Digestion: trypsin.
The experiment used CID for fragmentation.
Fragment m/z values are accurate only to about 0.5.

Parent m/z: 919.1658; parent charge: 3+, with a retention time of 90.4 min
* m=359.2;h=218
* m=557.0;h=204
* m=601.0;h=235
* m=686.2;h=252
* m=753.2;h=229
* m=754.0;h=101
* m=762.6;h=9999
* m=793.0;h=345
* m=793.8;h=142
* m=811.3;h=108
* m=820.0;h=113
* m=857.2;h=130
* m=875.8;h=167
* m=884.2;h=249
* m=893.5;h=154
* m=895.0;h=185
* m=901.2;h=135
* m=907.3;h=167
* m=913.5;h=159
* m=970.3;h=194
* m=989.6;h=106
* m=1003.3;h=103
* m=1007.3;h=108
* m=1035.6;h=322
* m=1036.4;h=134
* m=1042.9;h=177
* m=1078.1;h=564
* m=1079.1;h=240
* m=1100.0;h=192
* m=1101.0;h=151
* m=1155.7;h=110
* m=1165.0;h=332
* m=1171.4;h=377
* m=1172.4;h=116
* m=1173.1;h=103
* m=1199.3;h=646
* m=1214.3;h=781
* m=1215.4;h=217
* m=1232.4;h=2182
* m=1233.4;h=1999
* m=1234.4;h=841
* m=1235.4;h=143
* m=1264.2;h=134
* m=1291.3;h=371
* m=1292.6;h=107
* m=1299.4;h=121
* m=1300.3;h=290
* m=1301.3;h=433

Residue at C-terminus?
R = arginine.

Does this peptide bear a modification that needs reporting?
Yes; a TMT 6/10/11-plex tag on the N-terminus.

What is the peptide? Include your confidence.
[TMT6plex]-VVEEGNLFDPVRPSLGSELEALR
Estimated confidence: very strong, 99%

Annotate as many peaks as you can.
y14^2	762.6
b9	1232.4
b9 iso1	1233.4
b18^2	1078.1
y11	1171.4
b12^2	793.0
y21^2	1165.0
y19^2	1035.6
b4	686.2
y14-H2O^2	753.2
y3	359.2
b3	557.0
y11 iso1	1172.4

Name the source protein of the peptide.
ATP-binding cassette sub-family A member 2 (Abca2, P41234), residues 102 to 124.

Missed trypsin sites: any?
There are none.

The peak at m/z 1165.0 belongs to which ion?
m/z 1165.0 = y21^2; the last 21 residues (EEGNLFDPVRPSLGSELEALR), charge 2+.

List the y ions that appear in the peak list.
y3, y11, y14, y19 and y21.